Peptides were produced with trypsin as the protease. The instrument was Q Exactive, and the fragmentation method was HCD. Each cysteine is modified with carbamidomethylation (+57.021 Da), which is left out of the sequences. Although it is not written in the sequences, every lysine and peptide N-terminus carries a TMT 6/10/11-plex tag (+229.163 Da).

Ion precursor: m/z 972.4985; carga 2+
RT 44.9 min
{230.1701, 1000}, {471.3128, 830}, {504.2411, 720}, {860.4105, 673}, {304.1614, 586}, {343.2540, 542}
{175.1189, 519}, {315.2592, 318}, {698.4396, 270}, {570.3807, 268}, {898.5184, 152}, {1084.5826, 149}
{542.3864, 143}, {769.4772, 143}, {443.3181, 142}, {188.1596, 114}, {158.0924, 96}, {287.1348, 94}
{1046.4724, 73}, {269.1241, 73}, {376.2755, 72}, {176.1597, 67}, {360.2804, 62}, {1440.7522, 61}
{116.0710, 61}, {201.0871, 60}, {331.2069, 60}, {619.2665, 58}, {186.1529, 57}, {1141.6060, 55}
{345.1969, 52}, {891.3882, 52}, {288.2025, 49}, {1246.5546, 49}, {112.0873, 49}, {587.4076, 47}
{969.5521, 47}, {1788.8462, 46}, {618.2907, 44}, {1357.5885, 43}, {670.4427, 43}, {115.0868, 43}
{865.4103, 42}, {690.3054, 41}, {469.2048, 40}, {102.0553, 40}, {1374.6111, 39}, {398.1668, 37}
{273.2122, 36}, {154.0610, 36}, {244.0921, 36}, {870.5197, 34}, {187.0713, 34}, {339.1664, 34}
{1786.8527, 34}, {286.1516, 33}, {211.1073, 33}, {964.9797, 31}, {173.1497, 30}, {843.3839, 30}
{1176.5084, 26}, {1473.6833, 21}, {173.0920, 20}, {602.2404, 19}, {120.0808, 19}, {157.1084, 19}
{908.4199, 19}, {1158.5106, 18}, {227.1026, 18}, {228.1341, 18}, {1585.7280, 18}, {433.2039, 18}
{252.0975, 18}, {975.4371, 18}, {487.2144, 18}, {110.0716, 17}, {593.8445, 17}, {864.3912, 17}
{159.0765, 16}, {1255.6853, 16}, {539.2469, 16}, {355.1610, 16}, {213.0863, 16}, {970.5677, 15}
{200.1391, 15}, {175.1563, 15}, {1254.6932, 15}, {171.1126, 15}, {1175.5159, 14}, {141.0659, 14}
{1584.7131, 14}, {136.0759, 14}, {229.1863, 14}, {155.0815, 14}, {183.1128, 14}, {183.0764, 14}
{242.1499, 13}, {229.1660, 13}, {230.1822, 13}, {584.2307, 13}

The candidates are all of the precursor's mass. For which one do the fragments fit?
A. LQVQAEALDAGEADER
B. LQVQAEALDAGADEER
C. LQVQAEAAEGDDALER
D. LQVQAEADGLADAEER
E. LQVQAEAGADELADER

Pick D, LQVQAEADGLADAEER.

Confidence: 0.99
Ions assigned: 175.1189 -> y1; 304.1614 -> y2; 433.2039 -> y3; 504.2411 -> y4; 619.2665 -> y5; 690.3054 -> y6; 860.4105 -> y8; 975.4371 -> y9; 1046.4724 -> y10; 1175.5159 -> y11; 1246.5546 -> y12; 1374.6111 -> y13; 1473.6833 -> y14; 343.2540 -> b1; 471.3128 -> b2; 570.3807 -> b3; 698.4396 -> b4; 769.4772 -> b5; 898.5184 -> b6; 969.5521 -> b7; 1084.5826 -> b8; 1141.6060 -> b9; 1254.6932 -> b10; 1440.7522 -> b12; 157.1084 -> y1-18; 158.0924 -> y1-17; 286.1516 -> y2-18; 287.1348 -> y2-17; 487.2144 -> y4-17; 602.2404 -> y5-17; 843.3839 -> y8-17; 1357.5885 -> y13-17; 1584.7131 -> y15-17; 315.2592 -> a1; 443.3181 -> a2; 542.3864 -> a3; 670.4427 -> a4; 870.5197 -> a6; 159.0765 -> internal-AD-28; 171.1126 -> internal-GL; 173.0920 -> internal-AE-28; 183.0764 -> internal-AE-18; 187.0713 -> internal-AD; 200.1391 -> internal-QV-28; 201.0871 -> internal-AE; 228.1341 -> internal-QV; 242.1499 -> internal-GLA; 244.0921 -> internal-ADG; 102.0553 -> imm(E); 112.0873 -> imm(R-17); 230.1701 -> cleaved tag; 1585.7280 -> y15-17+i